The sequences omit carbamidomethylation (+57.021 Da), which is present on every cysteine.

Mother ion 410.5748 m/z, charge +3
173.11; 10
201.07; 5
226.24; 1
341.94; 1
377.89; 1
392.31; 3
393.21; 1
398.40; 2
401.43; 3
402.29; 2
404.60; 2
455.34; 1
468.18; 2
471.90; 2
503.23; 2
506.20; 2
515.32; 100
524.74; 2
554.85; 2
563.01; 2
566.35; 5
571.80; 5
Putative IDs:
1. SLSFIK(+8.01)DYIK(+8.01) [near certain, 99%]
Modified residues: a heavy SILAC label on K6 and a heavy SILAC label on K10 | Intensity explained: 79% | Protein match: Alanine--tRNA ligase (alaS, A6QHF9) | Observed mass: 1228.703 Da | Order taken from the database: S3-K10
Fragment ions: {"515.32": "y8++", "571.80": "y9++", "201.07": "b2", "563.01": "y9-H2O++", "173.11": "a2", "404.60": "prec-H2O+++"}

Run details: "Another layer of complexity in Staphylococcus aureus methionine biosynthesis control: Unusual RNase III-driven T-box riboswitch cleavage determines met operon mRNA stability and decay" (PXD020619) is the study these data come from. The sample under study is from Staphylococcus aureus subsp. aureus str. Newman. The sample: strain: Newman; material: cells; medium: chemically defined medium without methionine; treatment: methionine addition after methionine deprivation; dose: 10 mM methionine. Enzyme used for proteolysis: trypsin. Fragment masses are of low resolution, good to about 0.5 m/z.